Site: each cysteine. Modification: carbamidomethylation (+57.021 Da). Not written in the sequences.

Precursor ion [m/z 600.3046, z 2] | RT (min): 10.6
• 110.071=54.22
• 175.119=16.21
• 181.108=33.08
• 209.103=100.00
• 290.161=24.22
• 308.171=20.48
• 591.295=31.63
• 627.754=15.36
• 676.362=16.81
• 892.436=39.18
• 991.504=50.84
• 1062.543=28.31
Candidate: HAVSEAETTVR
Posterior probability: 99%
Not ruled out: none
Formula: C49H82N16O19
Calculated mass: 1198.5942 Da
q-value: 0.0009
Neutral mass: 1198.595 Da
Peaks accounted for: 110.07 -> immonium H, 175.12 -> y(1), 181.11 -> a(2), 209.10 -> b(2), 290.16 -> b(3)-H2O, 308.17 -> b(3), 591.30 -> parent-H2O²⁺, 676.36 -> y(6), 892.44 -> y(8), 991.50 -> y(9), 1062.54 -> y(10)

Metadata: Experimental condition: material: biological traces on historical clothing; extract: SDS-PAGE single band, trypsin digest. The protease here was trypsin. The measurements were made on Orbitrap Astral.